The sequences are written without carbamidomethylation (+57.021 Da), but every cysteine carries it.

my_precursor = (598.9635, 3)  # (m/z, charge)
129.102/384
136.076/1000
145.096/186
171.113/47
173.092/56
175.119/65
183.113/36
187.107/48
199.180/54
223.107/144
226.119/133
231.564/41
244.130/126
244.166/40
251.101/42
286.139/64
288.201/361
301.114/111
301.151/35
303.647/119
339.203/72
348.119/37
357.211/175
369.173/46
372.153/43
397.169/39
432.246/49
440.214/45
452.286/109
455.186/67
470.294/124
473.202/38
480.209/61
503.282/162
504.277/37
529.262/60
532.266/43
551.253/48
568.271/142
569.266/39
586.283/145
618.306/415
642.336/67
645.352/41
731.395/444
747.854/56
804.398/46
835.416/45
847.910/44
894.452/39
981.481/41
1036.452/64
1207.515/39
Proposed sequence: TAQGDLIDSYLDKLGDA
Chance of being right: 0.99
Could also be: none close
Elemental formula: C77H123N19O30 | Calculated mass: 1793.8683 Da | Error: +0.2 ppm | Intensity explained: 61% | Bond coverage: 9 of 16 | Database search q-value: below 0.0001 | From protein: ATP synthase subunit b (atpF, P95785)
Fragment annotation:
129.102/384 [none]
136.076/1000 [imm Y]
145.096/186 [a2]
171.113/47 [int(LG)]
173.092/56 [b2]
175.119/65 [none]
183.113/36 [none]
187.107/48 [none]
199.180/54 [none]
223.107/144 [int(SY-CO)]
226.119/133 [none]
231.564/41 [none]
244.130/126 [int(DK)]
244.166/40 [none]
251.101/42 [int(SY)]
286.139/64 [int(GDL)]
288.201/361 [none]
301.114/111 [int(QGD)]
301.151/35 [b3]
303.647/119 [none]
339.203/72 [none]
348.119/37 [none]
357.211/175 [int(LDK)]
369.173/46 [none]
372.153/43 [int(AQGD)]
397.169/39 [none]
432.246/49 [none]
440.214/45 [none]
452.286/109 [none]
455.186/67 [b5-H2O]
470.294/124 [int(LDKL)]
473.202/38 [b5]
480.209/61 [none]
503.282/162 [y5]
504.277/37 [none]
529.262/60 [none]
532.266/43 [none]
551.253/48 [none]
568.271/142 [b6-H2O]
569.266/39 [b6-NH3]
586.283/145 [b6]
618.306/415 [y6]
642.336/67 [none]
645.352/41 [none]
731.395/444 [y7]
747.854/56 [none]
804.398/46 [none]
835.416/45 [none]
847.910/44 [none]
894.452/39 [y8]
981.481/41 [y9]
1036.452/64 [none]
1207.515/39 [none]

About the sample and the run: The sample was obtained from Streptococcus mutans serotype C. Cleavage enzyme: trypsin. Spectra were acquired on Q Exactive HF.